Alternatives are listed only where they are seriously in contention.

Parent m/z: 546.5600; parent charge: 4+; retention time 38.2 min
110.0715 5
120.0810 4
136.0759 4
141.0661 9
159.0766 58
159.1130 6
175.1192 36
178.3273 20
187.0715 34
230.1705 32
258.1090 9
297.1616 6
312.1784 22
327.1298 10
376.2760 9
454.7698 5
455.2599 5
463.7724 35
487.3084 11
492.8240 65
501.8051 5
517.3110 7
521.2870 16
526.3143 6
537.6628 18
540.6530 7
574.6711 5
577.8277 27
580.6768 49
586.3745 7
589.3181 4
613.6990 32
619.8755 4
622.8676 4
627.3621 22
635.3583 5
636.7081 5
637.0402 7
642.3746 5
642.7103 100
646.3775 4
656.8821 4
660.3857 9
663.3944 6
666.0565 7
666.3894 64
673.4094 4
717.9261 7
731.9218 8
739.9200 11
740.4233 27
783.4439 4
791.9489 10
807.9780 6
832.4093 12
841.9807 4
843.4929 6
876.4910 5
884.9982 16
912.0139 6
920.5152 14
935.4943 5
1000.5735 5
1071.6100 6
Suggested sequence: DAASVEK(+229.16)VLDQK(+229.16)EHR [99%]
Precursor error: -0.1 ppm | Residues the ladder does not order: D1-A2, Q11-E13
Identified fragments:
110.0715 5 Imm-H
120.0810 4 unassigned
136.0759 4 unassigned
141.0661 9 unassigned
159.0766 58 a2
159.1130 6 unassigned
175.1192 36 y1
178.3273 20 unassigned
187.0715 34 b2
230.1705 32 intact tag
258.1090 9 b3
297.1616 6 unassigned
312.1784 22 y2
327.1298 10 b4-H2O
376.2760 9 unassigned
454.7698 5 y5-H2O++
455.2599 5 y5-NH3++
463.7724 35 y5++
487.3084 11 internal EK(+229.16)
492.8240 65 unassigned
501.8051 5 unassigned
517.3110 7 unassigned
521.2870 16 y6++
526.3143 6 unassigned
537.6628 18 y9+++
540.6530 7 unassigned
574.6711 5 unassigned
577.8277 27 y7++
580.6768 49 y10+++
586.3745 7 internal VEK(+229.16)
589.3181 4 unassigned
613.6990 32 y11+++
619.8755 4 unassigned
622.8676 4 unassigned
627.3621 22 y8++
635.3583 5 unassigned
636.7081 5 unassigned
637.0402 7 unassigned
642.3746 5 unassigned
642.7103 100 y12+++
646.3775 4 unassigned
656.8821 4 unassigned
660.3857 9 unassigned
663.3944 6 unassigned
666.0565 7 unassigned
666.3894 64 y13+++
673.4094 4 internal SVEK(+229.16)
717.9261 7 unassigned
731.9218 8 unassigned
739.9200 11 unassigned
740.4233 27 unassigned
783.4439 4 unassigned
791.9489 10 unassigned
807.9780 6 unassigned
832.4093 12 unassigned
841.9807 4 unassigned
843.4929 6 unassigned
876.4910 5 unassigned
884.9982 16 unassigned
912.0139 6 unassigned
920.5152 14 unassigned
935.4943 5 unassigned
1000.5735 5 unassigned
1071.6100 6 unassigned

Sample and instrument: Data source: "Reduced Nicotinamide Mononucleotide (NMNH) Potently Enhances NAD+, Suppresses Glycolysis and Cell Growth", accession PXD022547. Sampled organism(s): Homo sapiens. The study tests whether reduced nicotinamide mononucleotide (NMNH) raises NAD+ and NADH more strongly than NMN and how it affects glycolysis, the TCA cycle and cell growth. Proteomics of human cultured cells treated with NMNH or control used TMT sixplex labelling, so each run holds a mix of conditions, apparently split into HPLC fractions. Conditions of this sample: material: cultured cells. Peptides were generated by digestion with trypsin. Spectra were recorded on Orbitrap Fusion Lumos using HCD fragmentation.